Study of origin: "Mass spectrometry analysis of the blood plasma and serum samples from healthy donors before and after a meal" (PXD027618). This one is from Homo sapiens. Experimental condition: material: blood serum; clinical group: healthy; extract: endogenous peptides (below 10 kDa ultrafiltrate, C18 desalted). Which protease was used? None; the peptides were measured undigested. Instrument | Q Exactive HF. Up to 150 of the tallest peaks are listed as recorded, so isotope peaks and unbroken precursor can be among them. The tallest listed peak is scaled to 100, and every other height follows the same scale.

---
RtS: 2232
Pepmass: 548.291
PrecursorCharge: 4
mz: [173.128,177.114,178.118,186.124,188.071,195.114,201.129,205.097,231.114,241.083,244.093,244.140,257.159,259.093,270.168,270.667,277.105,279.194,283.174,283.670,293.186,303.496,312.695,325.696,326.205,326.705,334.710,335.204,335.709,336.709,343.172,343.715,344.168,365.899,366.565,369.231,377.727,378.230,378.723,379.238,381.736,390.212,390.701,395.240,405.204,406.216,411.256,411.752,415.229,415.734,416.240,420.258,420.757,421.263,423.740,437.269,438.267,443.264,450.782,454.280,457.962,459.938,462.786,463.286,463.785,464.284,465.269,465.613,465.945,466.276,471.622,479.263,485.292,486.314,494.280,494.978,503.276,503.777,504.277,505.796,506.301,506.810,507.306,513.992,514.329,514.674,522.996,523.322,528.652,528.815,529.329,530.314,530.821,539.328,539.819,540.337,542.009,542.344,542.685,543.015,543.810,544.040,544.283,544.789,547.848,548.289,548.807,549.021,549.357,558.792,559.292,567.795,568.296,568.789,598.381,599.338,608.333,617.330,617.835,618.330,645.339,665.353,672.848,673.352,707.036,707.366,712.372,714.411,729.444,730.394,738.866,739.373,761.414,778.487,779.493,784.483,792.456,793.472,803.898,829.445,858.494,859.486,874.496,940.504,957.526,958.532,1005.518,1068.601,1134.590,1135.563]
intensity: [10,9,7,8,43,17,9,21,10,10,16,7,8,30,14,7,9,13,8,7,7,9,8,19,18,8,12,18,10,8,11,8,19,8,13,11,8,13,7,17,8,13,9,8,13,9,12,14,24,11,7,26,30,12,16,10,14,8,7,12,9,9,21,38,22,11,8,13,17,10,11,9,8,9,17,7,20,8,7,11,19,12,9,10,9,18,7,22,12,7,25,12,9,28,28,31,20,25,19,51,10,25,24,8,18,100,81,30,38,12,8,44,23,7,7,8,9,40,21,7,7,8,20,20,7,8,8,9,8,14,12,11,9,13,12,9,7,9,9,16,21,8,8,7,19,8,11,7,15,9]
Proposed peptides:
  AGKKSLEDQVEMLRTVKEE - confident
Molecular formula: C92H160N26O33S; Intensity explained: 27%; Bond coverage: 12 of 18; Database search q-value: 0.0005; Protein match: Glucosidase 2 subunit beta (PRKCSH, P14314); Location: 164-182; Species: Homo sapiens; Observed mass: 2189.135 Da
Explained peaks: 257.159 b3 | 259.093 y2-H2O | 277.105 y2 | 293.186 b6++ | 405.204 y3 | 406.216 b8-H2O++ | 415.229 b8++ | 415.734 b8++ isotope | 454.280 b5-H2O | 479.263 b9++ | 503.276 y8++ | 503.777 y8++ isotope | 504.277 y8++ 2nd isotope | 544.040 p-NH3++++ | 548.289 p++++ | 558.792 y9-H2O++ | 559.292 y9-H2O++ isotope | 567.795 y9++ | 568.296 y9++ isotope | 608.333 y10-H2O++ | 617.330 y10++ | 617.835 y10++ isotope | 645.339 y16+++ | 672.848 y11-NH3++ | 673.352 y11-NH3++ isotope | 707.036 y18+++ | 707.366 y18+++ isotope | 714.411 b7 | 738.866 y12++ | 739.373 y12++ isotope | 761.414 y6 | 829.445 b8 | 874.496 y7 | 957.526 b17++ | 1134.590 y9